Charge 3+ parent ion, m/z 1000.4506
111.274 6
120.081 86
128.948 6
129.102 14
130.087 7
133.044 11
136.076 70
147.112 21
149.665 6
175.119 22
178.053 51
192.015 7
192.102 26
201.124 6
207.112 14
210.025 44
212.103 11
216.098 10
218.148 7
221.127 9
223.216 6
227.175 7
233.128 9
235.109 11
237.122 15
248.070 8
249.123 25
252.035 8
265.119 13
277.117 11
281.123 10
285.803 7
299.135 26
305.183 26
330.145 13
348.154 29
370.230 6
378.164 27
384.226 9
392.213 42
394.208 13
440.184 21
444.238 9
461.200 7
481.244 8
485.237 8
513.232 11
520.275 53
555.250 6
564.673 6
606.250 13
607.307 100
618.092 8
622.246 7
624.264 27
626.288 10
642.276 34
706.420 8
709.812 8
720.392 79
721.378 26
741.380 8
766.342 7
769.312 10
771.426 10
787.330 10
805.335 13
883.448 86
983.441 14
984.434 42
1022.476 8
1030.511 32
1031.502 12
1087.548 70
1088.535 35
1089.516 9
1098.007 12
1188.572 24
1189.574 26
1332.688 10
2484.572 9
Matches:
1) YTTFEYPNSISFSC[Carbamidomethyl]NTGFYLSGASSAK 99%
Monoisotopic mass: 2998.3331 Da; Intensity explained: 69%; Cleavages seen: 15 of 26; Source protein: Beta-2-glycoprotein 1 (APOH, A0ABI7X0V5)
Assignments:
147.11	y1
218.15	y2
305.18	y3
392.21	y4
520.28	y6
607.31	y7
720.39	y8
883.45	y9
1030.51	y10
1087.55	y11
1188.57	y12
1098.01	y21^2+
265.12	b2
513.23	b4
642.28	b5
805.34	b6
129.10	y1-H2O
130.09	y1-NH3
201.12	y2-NH3
766.34	y15-H2O^2+
983.44	y19-H2O^2+
348.15	b3-H2O
624.26	b5-H2O
787.33	b6-H2O
237.12	a2
485.24	a4
207.11	internal SF-CO
212.10	internal PN
216.10	internal NT
221.13	internal TF-CO
235.11	internal SF
248.07	internal SC[Carbamidomethyl]
249.12	internal TF
277.12	internal FE
281.12	internal PNS-H2O
299.14	internal PNS
378.16	internal TFE
440.18	internal FEY
481.24	internal GFYL
120.08	F immonium
133.04	C(cam) immonium
136.08	Y immonium
1189.57	y12 iso1

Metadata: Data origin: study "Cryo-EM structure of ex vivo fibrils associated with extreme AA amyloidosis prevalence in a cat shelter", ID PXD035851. This sample is of Felis catus origin. Sample conditions: strain: domestic short hair; material: kidney; health: AA amyloidosis with renal failure; setting: animal shelter. The protease here was trypsin. The instrument in this experiment was Q Exactive; ions were fragmented by HCD.